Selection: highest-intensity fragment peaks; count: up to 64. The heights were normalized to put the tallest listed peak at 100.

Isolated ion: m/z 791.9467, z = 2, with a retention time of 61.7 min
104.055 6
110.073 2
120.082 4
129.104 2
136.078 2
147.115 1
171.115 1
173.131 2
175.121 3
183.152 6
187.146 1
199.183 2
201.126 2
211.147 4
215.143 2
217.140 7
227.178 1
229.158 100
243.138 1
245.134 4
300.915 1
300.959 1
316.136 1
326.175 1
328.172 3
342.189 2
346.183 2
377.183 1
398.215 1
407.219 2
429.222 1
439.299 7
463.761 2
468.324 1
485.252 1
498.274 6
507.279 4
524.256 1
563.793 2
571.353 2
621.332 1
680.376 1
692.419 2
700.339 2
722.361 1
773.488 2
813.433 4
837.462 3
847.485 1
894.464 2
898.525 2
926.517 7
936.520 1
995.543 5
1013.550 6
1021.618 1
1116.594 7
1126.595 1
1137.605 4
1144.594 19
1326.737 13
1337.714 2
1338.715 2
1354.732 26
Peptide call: RQAEQSLISMPLPL (99%)
PTMs: none
Calculated monoisotopic mass: 1581.8549 Da
Error: +15.1 ppm
Matched intensity: 77%
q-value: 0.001
From protein: NmrA family NAD(P)-binding protein (RAK27_01565, A0AAW9JLS0)
Residues: 135-148
Organism: Carnobacterium maltaromaticum
Measured neutral mass: 1581.879 Da
Order not fixed by the main ion series: R1-E4, Q5-L7, P13-L14
Fragment matches: 104.06 imm. M; 173.13 internal SL-CO; 199.18 internal LI-CO; 201.13 internal SL; 211.15 y2-H2O; 227.18 internal LI; 229.16 y2; 316.14 internal SMP; 342.19 internal MPL; 398.22 b7-H2O 2+; 407.22 b7 2+; 429.22 internal ISMP; 439.30 y4; 463.76 b8 2+; 485.25 b4; 498.27 b9-H2O 2+; 507.28 b9 2+; 563.79 b10-H2O 2+; 621.33 b11 2+; 813.43 b7; 898.53 a8; 926.52 b8; 995.54 b9-H2O; 1013.55 b9; 1116.59 a10; 1144.59 b10; 1326.74 a12; 1337.71 b12-NH3; 1338.72 b12-NH3 M+1; 1354.73 b12

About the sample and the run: Protein digestion was performed with trypsin. Peptides were fragmented with HCD and the spectra were recorded on Q Exactive HF-X.